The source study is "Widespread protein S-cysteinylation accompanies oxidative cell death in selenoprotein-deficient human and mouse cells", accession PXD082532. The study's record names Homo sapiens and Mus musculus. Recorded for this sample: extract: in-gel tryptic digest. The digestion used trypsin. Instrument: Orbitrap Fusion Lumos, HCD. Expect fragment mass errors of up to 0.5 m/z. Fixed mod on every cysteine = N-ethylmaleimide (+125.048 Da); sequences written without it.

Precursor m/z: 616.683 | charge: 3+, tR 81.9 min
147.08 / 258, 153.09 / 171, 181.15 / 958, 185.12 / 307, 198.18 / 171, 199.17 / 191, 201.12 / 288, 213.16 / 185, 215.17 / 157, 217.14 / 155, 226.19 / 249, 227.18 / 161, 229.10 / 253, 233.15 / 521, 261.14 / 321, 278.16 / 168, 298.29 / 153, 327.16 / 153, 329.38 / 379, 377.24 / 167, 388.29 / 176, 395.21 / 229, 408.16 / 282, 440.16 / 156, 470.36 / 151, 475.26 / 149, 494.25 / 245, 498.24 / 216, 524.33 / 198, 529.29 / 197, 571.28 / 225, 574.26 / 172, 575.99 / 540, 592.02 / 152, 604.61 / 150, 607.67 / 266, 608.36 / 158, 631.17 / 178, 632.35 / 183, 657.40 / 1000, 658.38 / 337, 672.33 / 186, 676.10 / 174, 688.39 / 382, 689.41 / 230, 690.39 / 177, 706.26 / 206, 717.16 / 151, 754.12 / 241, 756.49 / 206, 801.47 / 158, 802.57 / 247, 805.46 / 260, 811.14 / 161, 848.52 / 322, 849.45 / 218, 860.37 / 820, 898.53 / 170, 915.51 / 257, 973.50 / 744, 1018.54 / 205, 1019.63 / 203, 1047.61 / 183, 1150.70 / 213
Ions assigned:
- y1, 147.08
- a2, 201.12
- b2, 229.10
- b5(2+), 298.29
- y3, 388.29
- b4, 498.24
- b9(2+), 524.33
- y5, 574.26
- b12-18(2+), 672.33
- y12(2+), 676.10
- y6, 688.39
- y13(2+), 754.12
- y7, 801.47
- b7, 805.46
- y8-17, 898.53
- y8, 915.51
- b9, 1047.61
Call: [+42.0106]-DALRPPLQNINSVQLK (high, 85%)
Calculated monoisotopic mass: 1847.0265 Da; Intensity explained: 22%; Bonds covered: 11 of 15; From protein: Cytoskeleton-associated protein 5 (CKAP5, Q14008); Residues: 197-212; Taxon: Homo sapiens; Residues whose order the peaks leave open: D1-A2, P6-L7, S12-V13, Q14-L15